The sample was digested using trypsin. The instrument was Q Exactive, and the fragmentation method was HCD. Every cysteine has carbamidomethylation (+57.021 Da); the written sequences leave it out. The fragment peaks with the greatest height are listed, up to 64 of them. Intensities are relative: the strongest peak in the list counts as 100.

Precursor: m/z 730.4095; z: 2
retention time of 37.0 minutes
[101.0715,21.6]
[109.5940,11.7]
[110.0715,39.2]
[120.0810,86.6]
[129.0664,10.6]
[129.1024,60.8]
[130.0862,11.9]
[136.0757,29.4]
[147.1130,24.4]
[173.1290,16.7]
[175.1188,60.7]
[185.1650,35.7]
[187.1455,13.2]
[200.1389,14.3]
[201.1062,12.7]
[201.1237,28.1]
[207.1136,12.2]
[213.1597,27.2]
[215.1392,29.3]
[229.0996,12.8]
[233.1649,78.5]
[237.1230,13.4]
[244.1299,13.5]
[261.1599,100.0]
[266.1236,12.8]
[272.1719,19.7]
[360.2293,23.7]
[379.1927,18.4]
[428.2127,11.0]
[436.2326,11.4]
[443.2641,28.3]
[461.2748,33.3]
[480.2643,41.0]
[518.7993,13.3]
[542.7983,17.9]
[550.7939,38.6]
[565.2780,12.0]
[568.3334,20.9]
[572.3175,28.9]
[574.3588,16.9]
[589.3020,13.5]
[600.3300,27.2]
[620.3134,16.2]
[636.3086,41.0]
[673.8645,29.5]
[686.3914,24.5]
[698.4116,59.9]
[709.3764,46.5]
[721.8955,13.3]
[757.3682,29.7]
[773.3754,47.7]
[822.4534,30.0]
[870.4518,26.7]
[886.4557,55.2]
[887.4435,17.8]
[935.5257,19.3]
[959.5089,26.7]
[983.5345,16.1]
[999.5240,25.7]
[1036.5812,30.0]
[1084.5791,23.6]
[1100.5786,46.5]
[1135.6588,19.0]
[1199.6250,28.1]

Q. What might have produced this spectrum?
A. IFVTLLHAM(ox)KDR
Estimated confidence: very high, 99%

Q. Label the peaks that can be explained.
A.
110.0715 → imm. H
120.0810 → imm. F
173.1290 → int VT-CO
175.1188 → y1
187.1455 → int TL-CO
201.1237 → int VT
215.1392 → int TL
233.1649 → a2
244.1299 → int KD
261.1599 → b2
360.2293 → b3
443.2641 → b4-H2O
461.2748 → b4
518.7993 → y9-CH4SO^2
550.7939 → y9^2
565.2780 → y4
568.3334 → y10-CH4SO^2
572.3175 → y5-CH4SO
574.3588 → b5
600.3300 → y10^2
636.3086 → y5
673.8645 → y11^2
698.4116 → prec-CH4SO^2
709.3764 → y6-CH4SO
721.8955 → prec-NH3^2
773.3754 → y6
822.4534 → y7-CH4SO
886.4557 → y7
999.5240 → y8
1036.5812 → y9-CH4SO
1100.5786 → y9
1135.6588 → y10-CH4SO

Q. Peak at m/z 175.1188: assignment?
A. The peak at m/z 175.1188 is the ion y1, which here means the last residue (R), charge 1+.